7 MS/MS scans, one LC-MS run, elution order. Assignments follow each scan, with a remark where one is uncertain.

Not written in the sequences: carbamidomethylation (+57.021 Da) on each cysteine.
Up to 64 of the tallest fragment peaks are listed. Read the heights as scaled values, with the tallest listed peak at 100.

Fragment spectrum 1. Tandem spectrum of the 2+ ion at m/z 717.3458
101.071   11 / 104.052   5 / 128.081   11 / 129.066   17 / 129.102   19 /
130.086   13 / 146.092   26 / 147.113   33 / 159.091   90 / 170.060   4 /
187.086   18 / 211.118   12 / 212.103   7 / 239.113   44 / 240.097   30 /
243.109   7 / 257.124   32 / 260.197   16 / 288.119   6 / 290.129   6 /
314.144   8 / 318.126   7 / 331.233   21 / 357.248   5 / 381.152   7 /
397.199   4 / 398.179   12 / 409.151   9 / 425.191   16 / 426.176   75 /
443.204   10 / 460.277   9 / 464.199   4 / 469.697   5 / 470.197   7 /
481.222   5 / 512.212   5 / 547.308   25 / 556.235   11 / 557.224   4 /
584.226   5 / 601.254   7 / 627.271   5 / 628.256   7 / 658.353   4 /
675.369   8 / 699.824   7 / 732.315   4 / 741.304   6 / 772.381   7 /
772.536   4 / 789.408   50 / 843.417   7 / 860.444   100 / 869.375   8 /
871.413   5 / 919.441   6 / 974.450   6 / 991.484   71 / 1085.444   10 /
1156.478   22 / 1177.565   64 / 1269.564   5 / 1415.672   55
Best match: QQWMANQSEALK
Match confidence: 0.99
Modifications: none
Assignments:
101.071   11 (a1) / 104.052   5 (immonium M) / 128.081   11 (?) / 129.066   17 (?) / 129.102   19 (y1-H2O) /
130.086   13 (y1-NH3) / 146.092   26 (?) / 147.113   33 (y1) / 159.091   90 (immonium W) / 170.060   4 (?) /
187.086   18 (?) / 211.118   12 (?) / 212.103   7 (?) / 239.113   44 (b2-H2O) / 240.097   30 (b2-NH3) /
243.109   7 (int NQ) / 257.124   32 (b2) / 260.197   16 (y2) / 288.119   6 (int SEA) / 290.129   6 (int WM-CO) /
314.144   8 (int ANQ) / 318.126   7 (int WM) / 331.233   21 (y3) / 357.248   5 (?) / 381.152   7 (?) /
397.199   4 (?) / 398.179   12 (?) / 409.151   9 (?) / 425.191   16 (b3-H2O) / 426.176   75 (b3-NH3) /
443.204   10 (b3) / 460.277   9 (y4) / 464.199   4 (?) / 469.697   5 (?) / 470.197   7 (?) /
481.222   5 (?) / 512.212   5 (?) / 547.308   25 (y5) / 556.235   11 (b4-H2O) / 557.224   4 (?) /
584.226   5 (?) / 601.254   7 (?) / 627.271   5 (b5-H2O) / 628.256   7 (b5-NH3) / 658.353   4 (?) /
675.369   8 (y6) / 699.824   7 (?) / 732.315   4 (?) / 741.304   6 (?) / 772.381   7 (y7-NH3) /
772.536   4 (?) / 789.408   50 (y7) / 843.417   7 (y8-NH3) / 860.444   100 (y8) / 869.375   8 (b7-H2O) /
871.413   5 (?) / 919.441   6 (?) / 974.450   6 (y9-NH3) / 991.484   71 (y9) / 1085.444   10 (b9-H2O) /
1156.478   22 (b10-H2O) / 1177.565   64 (y10) / 1269.564   5 (b11-H2O) / 1415.672   55 (?)

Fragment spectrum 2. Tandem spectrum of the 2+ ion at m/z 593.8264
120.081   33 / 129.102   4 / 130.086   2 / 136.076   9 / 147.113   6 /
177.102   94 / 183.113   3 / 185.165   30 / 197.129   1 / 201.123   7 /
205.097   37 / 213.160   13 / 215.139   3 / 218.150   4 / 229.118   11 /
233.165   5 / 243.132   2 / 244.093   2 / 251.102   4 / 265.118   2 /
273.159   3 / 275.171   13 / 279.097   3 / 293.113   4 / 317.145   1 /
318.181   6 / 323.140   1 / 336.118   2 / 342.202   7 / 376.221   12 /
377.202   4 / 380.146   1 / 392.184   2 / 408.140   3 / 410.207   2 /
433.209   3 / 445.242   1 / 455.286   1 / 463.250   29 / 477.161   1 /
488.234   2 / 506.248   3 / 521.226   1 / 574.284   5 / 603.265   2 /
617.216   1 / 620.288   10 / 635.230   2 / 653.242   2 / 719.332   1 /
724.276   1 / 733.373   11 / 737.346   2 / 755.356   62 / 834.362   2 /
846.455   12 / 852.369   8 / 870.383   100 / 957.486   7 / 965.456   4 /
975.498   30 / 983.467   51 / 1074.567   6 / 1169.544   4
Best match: unassigned

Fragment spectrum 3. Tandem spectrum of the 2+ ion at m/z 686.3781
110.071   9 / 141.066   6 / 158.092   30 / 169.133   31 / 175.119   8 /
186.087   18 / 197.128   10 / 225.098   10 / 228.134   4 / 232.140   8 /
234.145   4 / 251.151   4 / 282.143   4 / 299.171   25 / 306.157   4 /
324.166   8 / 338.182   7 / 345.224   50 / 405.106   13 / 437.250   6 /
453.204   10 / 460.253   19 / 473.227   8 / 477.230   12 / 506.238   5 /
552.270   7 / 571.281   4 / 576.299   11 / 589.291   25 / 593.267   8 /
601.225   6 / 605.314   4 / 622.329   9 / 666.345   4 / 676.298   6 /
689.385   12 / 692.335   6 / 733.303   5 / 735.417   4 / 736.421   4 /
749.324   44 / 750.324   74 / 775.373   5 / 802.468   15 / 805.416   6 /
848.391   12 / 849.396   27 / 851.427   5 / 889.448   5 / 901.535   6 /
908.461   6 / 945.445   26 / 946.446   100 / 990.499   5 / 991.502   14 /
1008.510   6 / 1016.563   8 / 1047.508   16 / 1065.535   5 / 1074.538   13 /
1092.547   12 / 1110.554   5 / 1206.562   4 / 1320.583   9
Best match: LNQDVLLVNESK
Match confidence: 0.90
Modifications: none
Assignments:
110.071   9 (?) / 141.066   6 (?) / 158.092   30 (?) / 169.133   31 (?) / 175.119   8 (?) /
186.087   18 (?) / 197.128   10 (?) / 225.098   10 (?) / 228.134   4 (b2) / 232.140   8 (?) /
234.145   4 (y2) / 251.151   4 (?) / 282.143   4 (?) / 299.171   25 (?) / 306.157   4 (?) /
324.166   8 (?) / 338.182   7 (b3-H2O) / 345.224   50 (?) / 405.106   13 (?) / 437.250   6 (?) /
453.204   10 (?) / 460.253   19 (?) / 473.227   8 (?) / 477.230   12 (y4) / 506.238   5 (?) /
552.270   7 (?) / 571.281   4 (?) / 576.299   11 (y5) / 589.291   25 (?) / 593.267   8 (?) /
601.225   6 (?) / 605.314   4 (?) / 622.329   9 (?) / 666.345   4 (b6-NH3) / 676.298   6 (?) /
689.385   12 (y6) / 692.335   6 (?) / 733.303   5 (?) / 735.417   4 (?) / 736.421   4 (?) /
749.324   44 (?) / 750.324   74 (?) / 775.373   5 (?) / 802.468   15 (y7) / 805.416   6 (?) /
848.391   12 (?) / 849.396   27 (?) / 851.427   5 (?) / 889.448   5 (?) / 901.535   6 (y8) /
908.461   6 (?) / 945.445   26 (?) / 946.446   100 (?) / 990.499   5 (?) / 991.502   14 (?) /
1008.510   6 (?) / 1016.563   8 (y9) / 1047.508   16 (?) / 1065.535   5 (?) / 1074.538   13 (?) /
1092.547   12 (?) / 1110.554   5 (?) / 1206.562   4 (?) / 1320.583   9 (?)

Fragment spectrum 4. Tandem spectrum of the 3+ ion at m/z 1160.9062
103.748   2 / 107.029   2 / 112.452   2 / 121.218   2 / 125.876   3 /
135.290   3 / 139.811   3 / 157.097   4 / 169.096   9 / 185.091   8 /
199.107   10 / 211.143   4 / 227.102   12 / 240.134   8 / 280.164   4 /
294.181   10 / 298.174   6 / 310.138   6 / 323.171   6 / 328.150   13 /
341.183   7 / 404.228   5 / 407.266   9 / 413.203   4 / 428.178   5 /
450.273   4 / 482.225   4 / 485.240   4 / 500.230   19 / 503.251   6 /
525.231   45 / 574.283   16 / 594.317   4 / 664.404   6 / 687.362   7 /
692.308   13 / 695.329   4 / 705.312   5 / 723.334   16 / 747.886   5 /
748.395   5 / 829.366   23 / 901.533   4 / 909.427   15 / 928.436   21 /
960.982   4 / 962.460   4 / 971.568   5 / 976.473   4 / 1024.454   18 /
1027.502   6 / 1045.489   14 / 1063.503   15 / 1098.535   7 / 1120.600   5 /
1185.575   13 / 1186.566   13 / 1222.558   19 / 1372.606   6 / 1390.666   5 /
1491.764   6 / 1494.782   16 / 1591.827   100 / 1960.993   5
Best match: SPLSDPPSQDPTPAATPETPPVISAVVHATDEEK
Match confidence: 0.90
Modifications: none
Assignments:
103.748   2 (?) / 107.029   2 (?) / 112.452   2 (?) / 121.218   2 (?) / 125.876   3 (?) /
135.290   3 (?) / 139.811   3 (?) / 157.097   4 (a2) / 169.096   9 (int PA) / 185.091   8 (b2) /
199.107   10 (int PT) / 211.143   4 (int PL) / 227.102   12 (int PE) / 240.134   8 (int PAA) / 280.164   4 (b3-H2O) /
294.181   10 (int PPV) / 298.174   6 (b3) / 310.138   6 (int DPP) / 323.171   6 (?) / 328.150   13 (int TPE) /
341.183   7 (int TPAA) / 404.228   5 (?) / 407.266   9 (int PPVI) / 413.203   4 (int PLSD) / 428.178   5 (int PSQD) /
450.273   4 (?) / 482.225   4 (b5-H2O) / 485.240   4 (?) / 500.230   19 (b5) / 503.251   6 (?) /
525.231   45 (int PPSQD) / 574.283   16 (?) / 594.317   4 (?) / 664.404   6 (?) / 687.362   7 (?) /
692.308   13 (y6) / 695.329   4 (?) / 705.312   5 (?) / 723.334   16 (?) / 747.886   5 (y14(2+)) /
748.395   5 (y14(2+) 13C) / 829.366   23 (y7) / 901.533   4 (?) / 909.427   15 (b9) / 928.436   21 (y8) /
960.982   4 (?) / 962.460   4 (?) / 971.568   5 (?) / 976.473   4 (?) / 1024.454   18 (b10) /
1027.502   6 (y9) / 1045.489   14 (?) / 1063.503   15 (?) / 1098.535   7 (y10) / 1120.600   5 (?) /
1185.575   13 (y11) / 1186.566   13 (?) / 1222.558   19 (b12) / 1372.606   6 (?) / 1390.666   5 (b14) /
1491.764   6 (?) / 1494.782   16 (y14) / 1591.827   100 (y15) / 1960.993   5 (?)

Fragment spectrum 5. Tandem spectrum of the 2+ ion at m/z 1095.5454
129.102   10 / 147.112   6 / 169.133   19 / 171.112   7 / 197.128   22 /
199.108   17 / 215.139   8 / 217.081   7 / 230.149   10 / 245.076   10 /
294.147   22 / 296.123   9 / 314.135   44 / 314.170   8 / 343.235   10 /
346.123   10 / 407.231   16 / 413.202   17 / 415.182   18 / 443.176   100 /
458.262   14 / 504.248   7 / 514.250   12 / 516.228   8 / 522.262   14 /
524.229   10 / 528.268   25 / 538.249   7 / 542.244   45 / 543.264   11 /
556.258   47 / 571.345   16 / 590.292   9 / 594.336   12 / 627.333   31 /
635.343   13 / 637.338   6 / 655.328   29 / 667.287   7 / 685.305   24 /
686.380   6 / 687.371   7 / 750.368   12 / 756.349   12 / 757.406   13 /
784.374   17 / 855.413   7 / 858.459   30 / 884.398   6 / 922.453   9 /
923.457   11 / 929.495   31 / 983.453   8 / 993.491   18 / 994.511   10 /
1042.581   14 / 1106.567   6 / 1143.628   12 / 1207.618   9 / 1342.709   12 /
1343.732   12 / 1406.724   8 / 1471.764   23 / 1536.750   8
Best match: VPTDEIEAQTLATADLDLM(+15.99)K
Match confidence: 0.99
Modifications: oxidation on M19
Assignments:
129.102   10 (y1-H2O) / 147.112   6 (y1) / 169.133   19 (a2) / 171.112   7 (?) / 197.128   22 (b2) /
199.108   17 (?) / 215.139   8 (?) / 217.081   7 (?) / 230.149   10 (y2-CH4SO) / 245.076   10 (?) /
294.147   22 (y2) / 296.123   9 (int PTD-H2O) / 314.135   44 (int PTD) / 314.170   8 (int IEA) / 343.235   10 (y3-CH4SO) /
346.123   10 (int TDE) / 407.231   16 (y3) / 413.202   17 (b4) / 415.182   18 (int ADLD) / 443.176   100 (int PTDE) /
458.262   14 (y4-CH4SO) / 504.248   7 (y4-H2O) / 514.250   12 (a5) / 516.228   8 (?) / 522.262   14 (y4) /
524.229   10 (b5-H2O) / 528.268   25 (?) / 538.249   7 (?) / 542.244   45 (b5) / 543.264   11 (?) /
556.258   47 (int PTDEI) / 571.345   16 (y5-CH4SO) / 590.292   9 (?) / 594.336   12 (?) / 627.333   31 (a6) /
635.343   13 (y5) / 637.338   6 (?) / 655.328   29 (b6) / 667.287   7 (?) / 685.305   24 (int PTDEIE) /
686.380   6 (?) / 687.371   7 (?) / 750.368   12 (y6) / 756.349   12 (?) / 757.406   13 (y7-CH4SO) /
784.374   17 (b7) / 855.413   7 (b8) / 858.459   30 (y8-CH4SO) / 884.398   6 (?) / 922.453   9 (y8) /
923.457   11 (?) / 929.495   31 (y9-CH4SO) / 983.453   8 (b9) / 993.491   18 (y9) / 994.511   10 (?) /
1042.581   14 (y10-CH4SO) / 1106.567   6 (y10) / 1143.628   12 (y11-CH4SO) / 1207.618   9 (y11) / 1342.709   12 (y13-CH4SO) /
1343.732   12 (?) / 1406.724   8 (y13) / 1471.764   23 (y14-CH4SO) / 1536.750   8 (?)

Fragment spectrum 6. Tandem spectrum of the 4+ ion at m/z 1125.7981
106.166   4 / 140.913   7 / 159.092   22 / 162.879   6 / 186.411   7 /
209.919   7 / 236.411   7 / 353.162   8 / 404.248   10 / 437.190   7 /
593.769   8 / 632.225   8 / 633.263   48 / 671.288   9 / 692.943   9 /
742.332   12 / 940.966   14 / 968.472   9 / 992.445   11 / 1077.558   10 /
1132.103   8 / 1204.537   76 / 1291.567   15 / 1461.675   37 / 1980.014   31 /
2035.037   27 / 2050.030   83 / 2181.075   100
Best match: YICPHAPVRPVTLNM(+15.99)NVAMPSWFDIIGLSPDSQEDESGIK
Match confidence: 0.85
Modifications: oxidation on M15
Assignments:
106.166   4 (?) / 140.913   7 (?) / 159.092   22 (immonium W) / 162.879   6 (?) / 186.411   7 (?) /
209.919   7 (?) / 236.411   7 (?) / 353.162   8 (?) / 404.248   10 (y4) / 437.190   7 (b3) /
593.769   8 (y11-H2O(2+)) / 632.225   8 (?) / 633.263   48 (int PSWFD) / 671.288   9 (b5) / 692.943   9 (?) /
742.332   12 (b6) / 940.966   14 (?) / 968.472   9 (?) / 992.445   11 (y9) / 1077.558   10 (?) /
1132.103   8 (?) / 1204.537   76 (y11) / 1291.567   15 (y12) / 1461.675   37 (y14) / 1980.014   31 (?) /
2035.037   27 (?) / 2050.030   83 (b18) / 2181.075   100 (b19)

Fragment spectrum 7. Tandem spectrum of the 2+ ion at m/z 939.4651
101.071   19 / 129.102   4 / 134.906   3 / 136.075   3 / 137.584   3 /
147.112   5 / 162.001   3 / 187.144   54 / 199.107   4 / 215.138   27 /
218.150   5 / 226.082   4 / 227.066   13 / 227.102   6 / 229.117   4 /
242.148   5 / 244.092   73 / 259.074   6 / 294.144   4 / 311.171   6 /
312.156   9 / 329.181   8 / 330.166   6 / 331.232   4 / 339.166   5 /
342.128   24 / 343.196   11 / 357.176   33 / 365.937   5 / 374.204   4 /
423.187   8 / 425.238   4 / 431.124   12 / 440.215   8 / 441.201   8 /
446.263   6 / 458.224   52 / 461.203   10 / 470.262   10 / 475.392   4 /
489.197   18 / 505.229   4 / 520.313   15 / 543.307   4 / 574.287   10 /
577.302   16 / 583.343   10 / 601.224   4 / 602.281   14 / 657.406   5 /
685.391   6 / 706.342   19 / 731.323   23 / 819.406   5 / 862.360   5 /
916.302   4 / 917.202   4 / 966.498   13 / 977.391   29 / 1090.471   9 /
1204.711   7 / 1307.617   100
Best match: TLQDIPEDFLEMDLAK
Match confidence: 0.99
Modifications: none
Assignments:
101.071   19 (immonium Q) / 129.102   4 (y1-H2O) / 134.906   3 (?) / 136.075   3 (?) / 137.584   3 (?) /
147.112   5 (y1) / 162.001   3 (?) / 187.144   54 (a2) / 199.107   4 (int PE-CO) / 215.138   27 (b2) /
218.150   5 (y2) / 226.082   4 (?) / 227.066   13 (?) / 227.102   6 (int PE) / 229.117   4 (int DI) /
242.148   5 (int LQ) / 244.092   73 (int QD) / 259.074   6 (?) / 294.144   4 (?) / 311.171   6 (?) /
312.156   9 (?) / 329.181   8 (?) / 330.166   6 (?) / 331.232   4 (y3) / 339.166   5 (?) /
342.128   24 (int PED) / 343.196   11 (b3) / 357.176   33 (int LQD) / 365.937   5 (?) / 374.204   4 (?) /
423.187   8 (?) / 425.238   4 (?) / 431.124   12 (?) / 440.215   8 (b4-H2O) / 441.201   8 (b4-NH3) /
446.263   6 (y4) / 458.224   52 (b4) / 461.203   10 (?) / 470.262   10 (int LQDI) / 475.392   4 (?) /
489.197   18 (int PEDF) / 505.229   4 (int EDFL) / 520.313   15 (?) / 543.307   4 (?) / 574.287   10 (?) /
577.302   16 (y5) / 583.343   10 (?) / 601.224   4 (?) / 602.281   14 (int PEDFL) / 657.406   5 (?) /
685.391   6 (?) / 706.342   19 (y6) / 731.323   23 (int PEDFLE) / 819.406   5 (?) / 862.360   5 (?) /
916.302   4 (?) / 917.202   4 (?) / 966.498   13 (y8) / 977.391   29 (?) / 1090.471   9 (?) /
1204.711   7 (?) / 1307.617   100 (y11)

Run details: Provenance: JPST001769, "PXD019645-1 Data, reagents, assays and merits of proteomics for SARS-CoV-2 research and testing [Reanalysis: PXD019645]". The data also served to build spectral libraries for DIA and PRM assays of SARS-CoV-2 proteins. The protease used was trypsin. Instrument = Orbitrap Fusion Lumos.